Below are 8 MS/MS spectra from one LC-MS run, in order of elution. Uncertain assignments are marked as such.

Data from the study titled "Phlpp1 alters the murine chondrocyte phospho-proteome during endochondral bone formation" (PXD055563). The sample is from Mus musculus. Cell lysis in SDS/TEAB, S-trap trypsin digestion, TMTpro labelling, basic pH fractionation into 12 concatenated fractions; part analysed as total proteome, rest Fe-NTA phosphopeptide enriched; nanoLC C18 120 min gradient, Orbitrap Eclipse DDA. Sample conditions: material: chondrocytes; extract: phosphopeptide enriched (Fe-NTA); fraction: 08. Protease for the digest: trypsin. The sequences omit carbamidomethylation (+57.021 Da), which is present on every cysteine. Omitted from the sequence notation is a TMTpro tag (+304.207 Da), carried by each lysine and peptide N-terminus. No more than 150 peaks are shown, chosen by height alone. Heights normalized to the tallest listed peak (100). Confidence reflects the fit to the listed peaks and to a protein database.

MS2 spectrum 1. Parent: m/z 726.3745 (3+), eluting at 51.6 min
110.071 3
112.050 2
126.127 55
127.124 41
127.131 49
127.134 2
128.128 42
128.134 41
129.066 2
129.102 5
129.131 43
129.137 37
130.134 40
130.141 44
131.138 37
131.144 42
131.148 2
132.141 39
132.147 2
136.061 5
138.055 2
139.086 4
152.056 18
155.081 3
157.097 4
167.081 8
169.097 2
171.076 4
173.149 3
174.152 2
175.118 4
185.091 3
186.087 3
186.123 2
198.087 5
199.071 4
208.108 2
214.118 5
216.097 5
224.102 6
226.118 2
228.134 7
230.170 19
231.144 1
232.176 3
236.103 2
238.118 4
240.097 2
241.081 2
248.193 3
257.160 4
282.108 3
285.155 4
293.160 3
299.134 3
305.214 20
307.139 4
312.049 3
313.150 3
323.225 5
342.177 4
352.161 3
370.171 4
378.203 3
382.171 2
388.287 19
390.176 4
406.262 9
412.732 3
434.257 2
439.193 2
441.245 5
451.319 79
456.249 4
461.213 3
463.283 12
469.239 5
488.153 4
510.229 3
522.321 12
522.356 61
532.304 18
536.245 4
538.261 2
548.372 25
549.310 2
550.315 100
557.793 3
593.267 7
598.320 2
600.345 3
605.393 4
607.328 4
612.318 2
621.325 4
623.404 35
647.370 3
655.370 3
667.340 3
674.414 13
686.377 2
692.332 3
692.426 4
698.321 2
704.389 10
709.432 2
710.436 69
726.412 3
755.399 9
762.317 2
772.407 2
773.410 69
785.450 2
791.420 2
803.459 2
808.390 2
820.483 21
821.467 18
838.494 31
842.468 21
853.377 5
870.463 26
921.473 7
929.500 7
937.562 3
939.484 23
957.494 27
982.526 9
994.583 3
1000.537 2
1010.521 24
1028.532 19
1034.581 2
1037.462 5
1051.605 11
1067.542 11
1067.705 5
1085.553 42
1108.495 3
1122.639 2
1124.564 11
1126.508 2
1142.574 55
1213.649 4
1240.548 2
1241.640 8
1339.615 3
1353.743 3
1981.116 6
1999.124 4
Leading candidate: TGSPGS(ph)PSAGGVQSTAK
Match confidence: almost certain
Could also be: none in contention
Modifications: phosphorylation on S6 | Mass error: -0.3 ppm | Precursor neutral mass: 2176.102 Da
Matched peaks:
y1 +K	451.319
y2 +A	522.356
y3 +T	623.404
y4 +S	710.436
y5 +Q	838.494
y6 +V	937.562
y7 +G	994.583
y8 +G	1051.605
y9 +A	1122.639
b1 +T	406.262
b2 +G	463.283
b3 +S	550.315
b4 +P	647.370
b5 +G	704.389
b9	1126.508
b11 +GG	1240.548
b12 +V	1339.615
y3-H2O	605.393
y4-H2O	692.426
y5-H2O	820.483
y5-NH3	821.467
y8-NH3	1034.581
b3-H2O	532.304
b5-H2O	686.377
b6-H3PO4	773.410
b6-H2O	853.377
b7-H3PO4	870.463
b8-H3PO4	957.494
b8-H2O	1037.462
b9-H3PO4	1028.532
b9-H2O	1108.495
b10-H3PO4	1085.553
b11-H3PO4	1142.574
b12-H3PO4	1241.640
a3	522.321
internal AG	129.066
internal GV-CO	129.102
internal PG	155.081
internal GV	157.097
internal SP-H2O	167.081
internal SP	185.091
internal AGG	186.087
internal QS-H2O	198.087
internal GGV	214.118
internal QS	216.097
internal VQ	228.134
internal GVQ	285.155
internal GSPG	299.134
internal PSAG	313.150
internal GGVQ	342.177
internal PSAGG	370.171
internal PSAGGV	469.239
tag ion	305.214
tag reporter	126.127
tag reporter	127.124
tag reporter	127.131
tag reporter	127.134
tag reporter	128.128
tag reporter	128.134
tag reporter	129.131
tag reporter	129.137
tag reporter	130.134
tag reporter	130.141
tag reporter	131.138
tag reporter	131.144
tag reporter	131.148
tag reporter	132.141
tag reporter	132.147

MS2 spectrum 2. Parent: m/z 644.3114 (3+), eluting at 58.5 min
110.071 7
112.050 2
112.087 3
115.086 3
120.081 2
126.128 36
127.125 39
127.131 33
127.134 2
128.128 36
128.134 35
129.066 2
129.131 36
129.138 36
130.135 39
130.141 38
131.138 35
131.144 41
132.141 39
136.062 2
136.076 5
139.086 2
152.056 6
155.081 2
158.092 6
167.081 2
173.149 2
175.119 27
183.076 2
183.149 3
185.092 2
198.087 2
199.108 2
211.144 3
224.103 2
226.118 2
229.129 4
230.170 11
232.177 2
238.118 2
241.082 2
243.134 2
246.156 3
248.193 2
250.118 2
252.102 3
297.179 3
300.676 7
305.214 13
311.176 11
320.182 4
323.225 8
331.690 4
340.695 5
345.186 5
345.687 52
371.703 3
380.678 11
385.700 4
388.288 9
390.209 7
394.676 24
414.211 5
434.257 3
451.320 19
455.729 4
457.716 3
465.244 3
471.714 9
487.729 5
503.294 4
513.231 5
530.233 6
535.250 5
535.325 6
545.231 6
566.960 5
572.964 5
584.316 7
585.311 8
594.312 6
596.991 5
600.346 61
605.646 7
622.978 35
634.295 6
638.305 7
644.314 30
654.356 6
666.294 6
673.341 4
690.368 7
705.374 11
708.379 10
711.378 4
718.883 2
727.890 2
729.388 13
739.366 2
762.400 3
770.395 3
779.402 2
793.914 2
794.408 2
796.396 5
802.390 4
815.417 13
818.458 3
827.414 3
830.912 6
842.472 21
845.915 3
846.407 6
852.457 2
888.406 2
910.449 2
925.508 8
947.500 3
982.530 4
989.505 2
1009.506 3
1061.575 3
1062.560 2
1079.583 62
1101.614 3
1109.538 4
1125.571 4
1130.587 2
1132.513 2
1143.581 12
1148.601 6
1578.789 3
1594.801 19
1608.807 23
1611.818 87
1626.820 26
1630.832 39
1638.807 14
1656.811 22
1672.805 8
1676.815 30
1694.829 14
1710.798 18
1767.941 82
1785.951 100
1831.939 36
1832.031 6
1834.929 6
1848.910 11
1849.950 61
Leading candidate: CRS(ph)PGM(ox)LEPLGSAR
Match confidence: almost certain
Could also be: none in contention
Modifications: phosphorylation on S3 and oxidation on M6 | Mass error: -0.1 ppm | Precursor neutral mass: 1929.912 Da
Matched peaks:
y1 +R	175.119
y2 +A	246.156
y4 +GS	390.209
y5 +L	503.294
y6 +P	600.346
y6++	300.676
y7 +E	729.388
y8 +L	842.472
y9 +M(ox)	989.505
y11 +PG	1143.581
b1 +C	465.244
b2++ +R	311.176
b3++ +S(ph)	394.676
b5++ +PG	471.714
b6++ +M(ox)	545.231
b8++ +LE	666.294
y1-NH3	158.092
y2-NH3	229.129
y7-H2O	711.378
y9-CH4SO	925.508
y10-CH4SO	982.530
y11-CH4SO	1079.583
y11-H2O	1125.571
b3-H3PO4	690.368
b3-H3PO4++	345.687
precursor-CH4SO+++	622.978
precursor-H2O+++	638.305
precursor+++	644.314
Imm-R-NH3	112.087
tag ion	305.214
tag reporter	126.128
tag reporter	127.125
tag reporter	127.131
tag reporter	127.134
tag reporter	128.128
tag reporter	128.134
tag reporter	129.131
tag reporter	129.138
tag reporter	130.135
tag reporter	130.141
tag reporter	131.138
tag reporter	131.144
tag reporter	132.141

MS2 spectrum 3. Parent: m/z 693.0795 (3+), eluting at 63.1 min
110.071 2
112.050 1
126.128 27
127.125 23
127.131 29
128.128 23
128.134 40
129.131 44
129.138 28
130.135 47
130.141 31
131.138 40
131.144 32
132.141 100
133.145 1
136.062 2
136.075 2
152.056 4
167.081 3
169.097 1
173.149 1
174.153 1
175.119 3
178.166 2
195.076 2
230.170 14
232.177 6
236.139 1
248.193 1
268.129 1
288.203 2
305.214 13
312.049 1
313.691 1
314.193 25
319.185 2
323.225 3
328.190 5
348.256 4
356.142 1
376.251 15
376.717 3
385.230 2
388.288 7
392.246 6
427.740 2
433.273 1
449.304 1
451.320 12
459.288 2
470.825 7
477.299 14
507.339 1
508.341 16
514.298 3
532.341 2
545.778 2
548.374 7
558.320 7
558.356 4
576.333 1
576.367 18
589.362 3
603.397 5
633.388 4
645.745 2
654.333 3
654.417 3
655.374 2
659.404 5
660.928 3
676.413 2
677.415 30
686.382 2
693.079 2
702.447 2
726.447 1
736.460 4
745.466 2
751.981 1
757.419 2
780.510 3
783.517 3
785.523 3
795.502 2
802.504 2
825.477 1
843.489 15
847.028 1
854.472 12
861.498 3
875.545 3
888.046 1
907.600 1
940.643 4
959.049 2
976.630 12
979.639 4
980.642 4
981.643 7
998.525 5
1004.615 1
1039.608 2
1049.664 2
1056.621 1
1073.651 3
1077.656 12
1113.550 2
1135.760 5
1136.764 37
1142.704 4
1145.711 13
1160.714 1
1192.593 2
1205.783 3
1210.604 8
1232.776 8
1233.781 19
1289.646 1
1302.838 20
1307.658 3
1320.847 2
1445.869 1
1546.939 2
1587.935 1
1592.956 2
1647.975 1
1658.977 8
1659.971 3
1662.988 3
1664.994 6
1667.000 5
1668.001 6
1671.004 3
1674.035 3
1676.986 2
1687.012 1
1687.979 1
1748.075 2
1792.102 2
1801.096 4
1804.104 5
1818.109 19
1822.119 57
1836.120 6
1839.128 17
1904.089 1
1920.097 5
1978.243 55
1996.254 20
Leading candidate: ATVTPS(ph)PVKGK
Match confidence: almost certain
Could also be: none in contention
Modifications: phosphorylation on S6 | Mass error: +0.0 ppm | Precursor neutral mass: 2076.217 Da
Matched peaks:
y1 +K	451.320
y2 +G	508.341
y3 +K	940.643
y3++	470.825
y5 +PV	1136.764
b1 +A	376.251
b2 +T	477.299
b3 +V	576.367
b4 +T	677.415
y6-H3PO4	1205.783
y6-H3PO4++	603.397
y7-H3PO4	1302.838
y8-H3PO4++	702.447
y9-H3PO4++	751.981
y10-H3PO4++	802.504
b2-H2O	459.288
b3-H2O	558.356
b4-H2O	659.404
b6-H3PO4	843.489
b8-H3PO4	1039.608
b9-H3PO4++	736.460
a1	348.256
a2	449.304
a3	548.374
precursor+++	693.079
tag ion	305.214
tag reporter	126.128
tag reporter	127.125
tag reporter	127.131
tag reporter	128.128
tag reporter	128.134
tag reporter	129.131
tag reporter	129.138
tag reporter	130.135
tag reporter	130.141
tag reporter	131.138
tag reporter	131.144
tag reporter	132.141
tag reporter	133.145

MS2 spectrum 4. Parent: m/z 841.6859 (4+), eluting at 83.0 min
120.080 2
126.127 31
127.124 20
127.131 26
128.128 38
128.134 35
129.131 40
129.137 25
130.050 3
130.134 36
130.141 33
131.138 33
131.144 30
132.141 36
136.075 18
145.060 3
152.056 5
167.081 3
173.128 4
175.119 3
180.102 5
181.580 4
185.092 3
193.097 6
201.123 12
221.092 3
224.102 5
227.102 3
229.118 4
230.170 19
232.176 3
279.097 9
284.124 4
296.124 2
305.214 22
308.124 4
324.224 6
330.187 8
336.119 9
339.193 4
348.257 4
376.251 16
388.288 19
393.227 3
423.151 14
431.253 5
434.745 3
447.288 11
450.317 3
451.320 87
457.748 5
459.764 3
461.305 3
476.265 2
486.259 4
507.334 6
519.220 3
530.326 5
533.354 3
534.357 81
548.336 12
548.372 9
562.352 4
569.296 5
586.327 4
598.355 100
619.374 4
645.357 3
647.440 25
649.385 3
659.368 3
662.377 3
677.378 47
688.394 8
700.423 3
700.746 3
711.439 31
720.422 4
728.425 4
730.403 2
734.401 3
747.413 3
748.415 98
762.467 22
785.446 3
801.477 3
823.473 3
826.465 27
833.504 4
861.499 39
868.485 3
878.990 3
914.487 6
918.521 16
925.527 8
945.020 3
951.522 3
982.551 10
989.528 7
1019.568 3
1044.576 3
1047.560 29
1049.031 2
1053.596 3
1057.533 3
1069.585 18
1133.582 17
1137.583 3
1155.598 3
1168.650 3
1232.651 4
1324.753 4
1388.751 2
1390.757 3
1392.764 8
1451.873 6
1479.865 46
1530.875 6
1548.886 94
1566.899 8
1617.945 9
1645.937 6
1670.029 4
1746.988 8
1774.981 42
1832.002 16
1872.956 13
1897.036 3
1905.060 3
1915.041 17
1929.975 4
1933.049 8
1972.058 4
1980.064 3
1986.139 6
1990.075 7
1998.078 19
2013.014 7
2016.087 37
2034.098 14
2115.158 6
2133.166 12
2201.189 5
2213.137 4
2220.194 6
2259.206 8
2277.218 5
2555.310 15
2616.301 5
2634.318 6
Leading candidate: AATEALGEKS(ph)PEGTTVSGYDIM(ox)K
Match confidence: highly likely
Could also be: AATEALGEKSPEGT(ph)TVSGYDIM(ox)K (less likely)
Same sequence; the site is what is uncertain.
Modifications: phosphorylation on S10 and oxidation on M22 | Mass error: +0.2 ppm | Precursor neutral mass: 3362.714 Da
Matched peaks (first sequence):
y1 +K	451.320
y2 +M(ox)	598.355
y3 +I	711.439
y4 +D	826.465
y5 +Y	989.528
y7 +SG	1133.582
y8 +V	1232.651
y18	2616.301
b1 +A	376.251
b2 +A	447.288
b3 +T	548.336
b4 +E	677.378
b5 +A	748.415
b6 +L	861.499
b7 +G	918.521
b8 +E	1047.560
b9 +K	1479.865
b12 +S(ph)PE	1872.956
b13 +G	1929.975
y2-CH4SO	534.357
y3-CH4SO	647.440
y4-CH4SO	762.467
y5-CH4SO	925.527
y5-H2O++	486.259
y6-CH4SO	982.551
y7-CH4SO	1069.585
y8-CH4SO	1168.650
b3-H2O	530.326
b4-H2O	659.368
b5-H2O	730.403
b10-H3PO4	1548.886
b11-H3PO4	1645.937
b11-H3PO4++	823.473
b12-H3PO4	1774.981
b13-H3PO4	1832.002
b14-H3PO4	1933.049
b14-H2O	2013.014
b15-H3PO4	2034.098
b15-H2O++	1057.533
b16-H3PO4	2133.166
b16-H2O	2213.137
b17-H3PO4	2220.194
b18-H3PO4	2277.218
b20-H3PO4	2555.310
a1	348.257
a4	649.385
a5	720.422
a6	833.504
a8	1019.568
a9	1451.873
internal SG	145.060
internal TV-CO	173.128
internal GY-CO	193.097
internal TV	201.123
internal GY	221.092
internal PE	227.102
internal DI	229.118
internal YD	279.097
internal PEG	284.124
internal SGY	308.124
internal GYD	336.119
internal SGYD	423.151
internal EK	562.352
internal GEK	619.374
Imm-Y	136.075
tag ion	305.214
tag reporter	126.127
tag reporter	127.124
tag reporter	127.131
tag reporter	128.128
tag reporter	128.134
tag reporter	129.131
tag reporter	129.137
tag reporter	130.134
tag reporter	130.141
tag reporter	131.138
tag reporter	131.144
tag reporter	132.141

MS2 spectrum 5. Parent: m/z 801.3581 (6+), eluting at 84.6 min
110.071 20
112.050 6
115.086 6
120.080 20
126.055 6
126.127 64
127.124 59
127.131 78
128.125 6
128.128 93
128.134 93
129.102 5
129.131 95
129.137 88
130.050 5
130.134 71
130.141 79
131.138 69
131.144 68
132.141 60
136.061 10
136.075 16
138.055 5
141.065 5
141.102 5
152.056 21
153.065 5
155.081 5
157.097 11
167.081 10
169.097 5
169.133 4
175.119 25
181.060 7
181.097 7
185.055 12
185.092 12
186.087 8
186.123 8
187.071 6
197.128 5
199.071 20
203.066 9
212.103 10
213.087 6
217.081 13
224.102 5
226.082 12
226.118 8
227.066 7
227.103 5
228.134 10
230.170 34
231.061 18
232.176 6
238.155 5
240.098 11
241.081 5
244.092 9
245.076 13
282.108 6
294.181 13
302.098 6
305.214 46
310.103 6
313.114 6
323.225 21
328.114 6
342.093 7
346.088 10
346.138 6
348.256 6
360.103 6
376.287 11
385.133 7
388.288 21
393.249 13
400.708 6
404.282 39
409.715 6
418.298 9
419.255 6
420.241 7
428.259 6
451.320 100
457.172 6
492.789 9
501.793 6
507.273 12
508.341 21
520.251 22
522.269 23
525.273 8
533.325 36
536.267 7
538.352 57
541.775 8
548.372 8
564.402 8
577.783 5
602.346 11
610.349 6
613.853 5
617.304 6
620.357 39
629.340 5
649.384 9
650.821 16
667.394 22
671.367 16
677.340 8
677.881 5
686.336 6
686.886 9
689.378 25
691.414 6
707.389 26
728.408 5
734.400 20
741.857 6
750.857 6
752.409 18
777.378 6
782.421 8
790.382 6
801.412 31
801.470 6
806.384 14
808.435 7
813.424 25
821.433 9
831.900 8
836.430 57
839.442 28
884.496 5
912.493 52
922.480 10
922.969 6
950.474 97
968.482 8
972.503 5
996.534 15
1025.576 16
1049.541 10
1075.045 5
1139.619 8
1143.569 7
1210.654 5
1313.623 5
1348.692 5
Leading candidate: VESSENVPS(ph)PTHPPVVINAADDDEDDDDQFSEEGDESK
Match confidence: more likely than not
Could also be: VESSENVPSPT(ph)HPPVVINAADDDEDDDDQFSEEGDESK (less likely)
Same sequence; the site is what is uncertain.
Precursor neutral mass: 4802.105 Da
Matched peaks (first sequence):
y1 +K	451.320
y2 +S	538.352
y3 +E	667.394
y4 +D	782.421
y5 +G	839.442
y6 +E	968.482
b1 +V	404.282
b2 +E	533.325
b3 +S	620.357
b4 +S	707.389
b5 +E	836.430
b6 +N	950.474
b7 +V	1049.541
y3-H2O	649.384
y5-H2O	821.433
y9-H2O	1313.623
b3-H2O	602.346
b4-H2O	689.378
b15-H3PO4++	922.480
a1	376.287
a5	808.435
internal VP-CO	169.133
internal NA	186.087
internal AD	187.071
internal VP	197.128
internal ES-H2O	199.071
internal DD-CO	203.066
internal ES	217.081
internal EN-H2O	226.082
internal DE-H2O	227.066
internal IN	228.134
internal DD	231.061
internal EN	244.092
internal DE	245.076
internal PPV	294.181
internal ADD	302.098
internal DDE-H2O	342.093
internal DDD	346.088
internal DDE	360.103
internal PPVV	393.249
internal PTHPPV	629.340
Imm-H	110.071
Imm-F	120.080
tag ion	305.214
tag reporter	126.127
tag reporter	127.124
tag reporter	127.131
tag reporter	128.125
tag reporter	128.128
tag reporter	128.134
tag reporter	129.131
tag reporter	129.137
tag reporter	130.134
tag reporter	130.141
tag reporter	131.138
tag reporter	131.144
tag reporter	132.141

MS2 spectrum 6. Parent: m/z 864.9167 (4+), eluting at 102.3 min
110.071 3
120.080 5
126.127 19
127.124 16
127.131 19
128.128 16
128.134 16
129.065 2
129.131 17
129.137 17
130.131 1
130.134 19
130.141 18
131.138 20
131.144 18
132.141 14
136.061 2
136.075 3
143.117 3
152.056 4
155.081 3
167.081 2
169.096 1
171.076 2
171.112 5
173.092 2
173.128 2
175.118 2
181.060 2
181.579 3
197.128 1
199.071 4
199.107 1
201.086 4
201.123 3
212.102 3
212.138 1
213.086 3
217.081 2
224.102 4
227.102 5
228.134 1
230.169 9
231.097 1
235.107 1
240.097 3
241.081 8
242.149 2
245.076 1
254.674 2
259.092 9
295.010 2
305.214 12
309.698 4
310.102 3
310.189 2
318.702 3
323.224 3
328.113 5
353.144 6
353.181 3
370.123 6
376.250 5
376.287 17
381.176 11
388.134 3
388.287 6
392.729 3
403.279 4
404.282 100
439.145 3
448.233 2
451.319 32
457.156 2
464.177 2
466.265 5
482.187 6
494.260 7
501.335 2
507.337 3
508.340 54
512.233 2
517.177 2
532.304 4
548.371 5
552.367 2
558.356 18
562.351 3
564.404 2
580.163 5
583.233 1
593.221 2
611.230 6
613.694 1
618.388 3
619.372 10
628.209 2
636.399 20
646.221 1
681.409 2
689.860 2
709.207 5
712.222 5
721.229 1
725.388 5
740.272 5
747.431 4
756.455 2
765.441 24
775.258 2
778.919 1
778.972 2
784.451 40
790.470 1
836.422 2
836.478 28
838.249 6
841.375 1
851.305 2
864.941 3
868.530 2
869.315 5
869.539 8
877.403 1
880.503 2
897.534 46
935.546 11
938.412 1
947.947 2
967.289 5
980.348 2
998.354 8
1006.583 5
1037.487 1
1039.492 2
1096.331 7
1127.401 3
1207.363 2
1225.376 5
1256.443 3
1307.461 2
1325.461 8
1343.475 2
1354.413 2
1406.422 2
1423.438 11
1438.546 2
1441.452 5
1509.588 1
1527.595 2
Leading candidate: VPGPELPGSEEEEEEEES(ph)LAVAEQGK
Match confidence: about even
Could also be: VPGPELPGS(ph)EEEEEEEESLAVAEQGK (less likely)
Same sequence; the site is what is uncertain.
Precursor neutral mass: 3455.638 Da
Matched peaks (first sequence):
y1 +K	451.319
y2 +G	508.340
y2++	254.674
y3 +Q	636.399
y3++	318.702
y4 +E	765.441
y5 +A	836.478
y6 +V	935.546
y7 +A	1006.583
b1 +V	404.282
b2 +P	501.335
b3 +G	558.356
b5 +PE	784.451
b6 +L	897.534
y3-H2O	618.388
y3-NH3	619.372
y3-NH3++	310.189
y4-H2O	747.431
a1	376.287
a5	756.455
a6	869.539
internal AV-CO	143.117
internal PG	155.081
internal AV	171.112
internal AE-CO	173.092
internal SE-H2O	199.071
internal PE-CO	199.107
internal AE	201.086
internal SE	217.081
internal PE	227.102
internal EE-CO	231.097
internal EE-H2O	241.081
internal AVA	242.149
internal EE	259.092
internal EEE-H2O	370.123
internal PGPE	381.176
internal EEE	388.134
internal PGPEL	494.260
internal EEEE	517.177
tag ion	305.214
tag reporter	126.127
tag reporter	127.124
tag reporter	127.131
tag reporter	128.128
tag reporter	128.134
tag reporter	129.131
tag reporter	129.137
tag reporter	130.131
tag reporter	130.134
tag reporter	130.141
tag reporter	131.138
tag reporter	131.144
tag reporter	132.141

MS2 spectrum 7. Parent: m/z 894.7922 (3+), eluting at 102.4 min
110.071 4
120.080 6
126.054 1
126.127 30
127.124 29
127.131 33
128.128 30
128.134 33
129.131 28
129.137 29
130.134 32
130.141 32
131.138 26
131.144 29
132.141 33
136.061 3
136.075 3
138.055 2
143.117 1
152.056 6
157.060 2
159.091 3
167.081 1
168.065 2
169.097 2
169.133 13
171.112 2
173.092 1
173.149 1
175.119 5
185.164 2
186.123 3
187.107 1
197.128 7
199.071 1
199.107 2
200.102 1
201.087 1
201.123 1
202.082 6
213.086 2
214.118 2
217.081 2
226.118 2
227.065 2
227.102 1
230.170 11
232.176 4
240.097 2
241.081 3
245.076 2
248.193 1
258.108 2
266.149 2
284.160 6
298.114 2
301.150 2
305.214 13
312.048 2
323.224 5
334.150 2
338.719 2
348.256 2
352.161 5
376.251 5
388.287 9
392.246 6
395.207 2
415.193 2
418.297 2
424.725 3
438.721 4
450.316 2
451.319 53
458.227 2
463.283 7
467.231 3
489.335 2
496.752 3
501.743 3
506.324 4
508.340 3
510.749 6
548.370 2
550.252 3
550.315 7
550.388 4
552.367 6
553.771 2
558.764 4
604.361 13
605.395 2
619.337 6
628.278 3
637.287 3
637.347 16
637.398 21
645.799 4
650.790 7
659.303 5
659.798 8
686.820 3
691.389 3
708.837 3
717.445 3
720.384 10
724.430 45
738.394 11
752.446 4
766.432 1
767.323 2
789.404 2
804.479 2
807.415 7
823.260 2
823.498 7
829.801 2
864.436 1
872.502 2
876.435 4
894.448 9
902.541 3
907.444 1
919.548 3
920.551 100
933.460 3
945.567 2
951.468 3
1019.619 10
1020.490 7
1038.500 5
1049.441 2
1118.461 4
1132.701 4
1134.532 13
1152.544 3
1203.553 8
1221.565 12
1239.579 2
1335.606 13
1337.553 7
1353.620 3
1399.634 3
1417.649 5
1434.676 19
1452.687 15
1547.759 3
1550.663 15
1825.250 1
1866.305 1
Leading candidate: SASSTS(ph)SGSNSNVLVPVSWK
Match confidence: more likely than not
Could also be: SASSTSS(ph)GSNSNVLVPVSWK (less likely)
Same sequence; the site is what is uncertain.
Precursor neutral mass: 2681.355 Da
Matched peaks (first sequence):
y1 +K	451.319
y2 +W	637.398
y3 +S	724.430
y4 +V	823.498
y5 +P	920.551
y6 +V	1019.619
y7 +L	1132.701
b1 +S	392.246
b2 +A	463.283
b3 +S	550.315
b4 +S	637.347
b5 +T	738.394
b8 +S(ph)SG	1049.441
b11 +SNS	1337.553
b13 +NV	1550.663
y5-H2O	902.541
b4-H2O	619.337
b5-H2O	720.384
b6-H3PO4	807.415
b8-H3PO4	951.468
b9-H3PO4	1038.500
b9-H2O	1118.461
b10-H3PO4	1152.544
b11-H3PO4	1239.579
b12-H3PO4	1353.620
b13-H3PO4	1452.687
internal VS-H2O	169.097
internal VP-CO	169.133
internal NV-CO	186.123
internal VS	187.107
internal VP	197.128
internal SN	202.082
internal NV	214.118
internal PVS-H2O	266.149
internal PVS	284.160
internal SNV	301.150
internal NSNV	415.193
Imm-W	159.091
tag ion	305.214
tag reporter	126.127
tag reporter	127.124
tag reporter	127.131
tag reporter	128.128
tag reporter	128.134
tag reporter	129.131
tag reporter	129.137
tag reporter	130.134
tag reporter	130.141
tag reporter	131.138
tag reporter	131.144
tag reporter	132.141

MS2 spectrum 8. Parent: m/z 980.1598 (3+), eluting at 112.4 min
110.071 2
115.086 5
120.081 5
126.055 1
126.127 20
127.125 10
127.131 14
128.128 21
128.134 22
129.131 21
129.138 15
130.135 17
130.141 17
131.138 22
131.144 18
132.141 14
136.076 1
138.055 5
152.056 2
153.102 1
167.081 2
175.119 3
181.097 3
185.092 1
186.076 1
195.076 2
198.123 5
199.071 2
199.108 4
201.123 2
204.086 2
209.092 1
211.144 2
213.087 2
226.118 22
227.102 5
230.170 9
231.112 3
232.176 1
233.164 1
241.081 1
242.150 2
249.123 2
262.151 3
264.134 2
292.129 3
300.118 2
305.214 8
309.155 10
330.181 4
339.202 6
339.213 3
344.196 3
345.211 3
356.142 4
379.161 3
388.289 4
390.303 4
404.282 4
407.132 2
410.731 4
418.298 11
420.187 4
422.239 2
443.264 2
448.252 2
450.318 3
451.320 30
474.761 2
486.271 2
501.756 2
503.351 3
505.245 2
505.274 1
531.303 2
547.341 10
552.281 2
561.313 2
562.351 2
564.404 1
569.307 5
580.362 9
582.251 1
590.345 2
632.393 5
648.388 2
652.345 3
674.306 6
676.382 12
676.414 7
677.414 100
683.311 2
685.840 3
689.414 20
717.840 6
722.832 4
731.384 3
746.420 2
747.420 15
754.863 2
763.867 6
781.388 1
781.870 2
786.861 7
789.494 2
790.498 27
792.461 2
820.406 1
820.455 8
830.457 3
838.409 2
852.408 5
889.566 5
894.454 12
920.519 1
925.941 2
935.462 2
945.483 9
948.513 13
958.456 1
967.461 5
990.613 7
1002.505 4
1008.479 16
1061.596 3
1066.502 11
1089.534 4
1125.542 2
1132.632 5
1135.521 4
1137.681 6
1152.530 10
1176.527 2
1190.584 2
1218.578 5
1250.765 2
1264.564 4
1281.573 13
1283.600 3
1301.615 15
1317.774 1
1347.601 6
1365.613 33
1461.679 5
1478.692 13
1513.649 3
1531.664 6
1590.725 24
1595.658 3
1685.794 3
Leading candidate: IEEAM(ox)DGS(ph)ETPQLFTVLPEK
Match confidence: more likely than not
Could also be: IEEAM(ox)DGSET(ph)PQLFTVLPEK (less likely)
Same sequence; the site is what is uncertain.
Precursor neutral mass: 2937.458 Da
Matched peaks (first sequence):
y1 +K	451.320
y2 +E	580.362
y3 +P	677.414
y3++	339.213
y4 +L	790.498
y5 +V	889.566
y6 +T	990.613
y7 +F	1137.681
y8 +L	1250.765
b1 +I	418.298
b2 +E	547.341
b3 +E	676.382
b4 +A	747.420
b5 +M(ox)	894.454
b7 +DG	1066.502
y2-H2O	562.351
b5-CH4SO	830.457
b6-CH4SO	945.483
b7-CH4SO	1002.505
b8-H3PO4	1135.521
b9-H3PO4	1264.564
b10-H3PO4	1365.613
b12-H3PO4	1590.725
a1	390.303
a3	648.388
internal TP-H2O	181.097
internal PQ-CO	198.123
internal TP	199.108
internal TV	201.123
internal PE-H2O	209.092
internal LP	211.144
internal PQ	226.118
internal PE	227.102
internal FT-H2O	231.112
internal QL	242.150
internal FT	249.123
internal PQL	339.202
internal PQLF	486.271
Imm-F	120.081
tag ion	305.214
tag reporter	126.127
tag reporter	127.125
tag reporter	127.131
tag reporter	128.128
tag reporter	128.134
tag reporter	129.131
tag reporter	129.138
tag reporter	130.135
tag reporter	130.141
tag reporter	131.138
tag reporter	131.144
tag reporter	132.141